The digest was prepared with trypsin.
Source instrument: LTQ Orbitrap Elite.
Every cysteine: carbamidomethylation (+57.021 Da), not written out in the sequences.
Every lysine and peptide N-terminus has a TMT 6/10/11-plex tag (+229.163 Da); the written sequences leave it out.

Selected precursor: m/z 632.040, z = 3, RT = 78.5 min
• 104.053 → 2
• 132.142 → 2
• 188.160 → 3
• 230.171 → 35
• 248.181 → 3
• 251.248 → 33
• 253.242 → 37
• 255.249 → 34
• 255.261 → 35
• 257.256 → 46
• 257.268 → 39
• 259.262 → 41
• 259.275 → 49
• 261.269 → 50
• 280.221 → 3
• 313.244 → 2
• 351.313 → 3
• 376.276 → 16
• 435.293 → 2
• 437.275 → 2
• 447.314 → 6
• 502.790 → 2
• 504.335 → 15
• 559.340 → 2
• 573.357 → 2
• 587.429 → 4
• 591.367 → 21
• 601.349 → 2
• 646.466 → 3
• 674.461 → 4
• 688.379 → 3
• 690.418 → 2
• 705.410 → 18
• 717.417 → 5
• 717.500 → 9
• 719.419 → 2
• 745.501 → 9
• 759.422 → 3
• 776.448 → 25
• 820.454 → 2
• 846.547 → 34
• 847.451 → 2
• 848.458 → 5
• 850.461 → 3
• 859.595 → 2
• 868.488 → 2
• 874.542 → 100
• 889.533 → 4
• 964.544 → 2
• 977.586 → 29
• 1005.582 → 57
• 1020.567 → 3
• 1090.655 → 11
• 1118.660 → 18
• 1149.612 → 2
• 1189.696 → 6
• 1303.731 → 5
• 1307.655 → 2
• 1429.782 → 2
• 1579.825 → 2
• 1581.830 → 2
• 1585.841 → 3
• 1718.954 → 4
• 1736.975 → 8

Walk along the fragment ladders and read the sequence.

Since the precursor at m/z 632.040 has charge 3+, its neutral mass is 1893.098 Da.

Start at 19.018 (water plus a proton) and follow the y series from the C-terminus:
y1 376.276: +357.258 = K(+229.16)
y2 447.314: +71.038 = A
y3 504.335: +57.021 = G
y4 591.367: +87.032 = S
y5 705.410: +114.043 = N
y6 776.448: +71.038 = A
y7 889.533: +113.085 = L/I
y8 1020.567: +131.034 = M
y9 1149.612: +129.045 = E
From the last y ion up to MH+: 744.49 = a gap, not read here

b-ion series, N-terminus onward, starting at 1.007 (a proton):
b1 587.429: +586.422 = K(+229.16) with the terminal +229.16
b2 674.461: +87.032 = S
b3 745.501: +71.040 = A
b4 874.542: +129.041 = E
b5 1005.582: +131.040 = M
b6 1118.660: +113.078 = L/I
b7 1189.696: +71.036 = A

Answer: the peptide is KSAEMIANSGAK, with calculated mass 1893.096 Da. Telling L from I takes more than these masses.

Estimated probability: 99%
What each peak is: Imm-M 104.053 | whole tag 230.171 | y1 376.276 | y2 447.314 | y3 504.335 | y4-H2O 573.357 | b1 587.429 | y4 591.367 | a2 646.466 | b2 674.461 | y5-NH3 688.379 | y5 705.410 | a3 717.500 | b3 745.501 | y6-NH3 759.422 | y6 776.448 | a4 846.547 | b4 874.542 | y7 889.533 | a5 977.586 | b5 1005.582 | y8 1020.567 | b6 1118.660 | y9 1149.612 | b7 1189.696 | b10-H2O 1429.782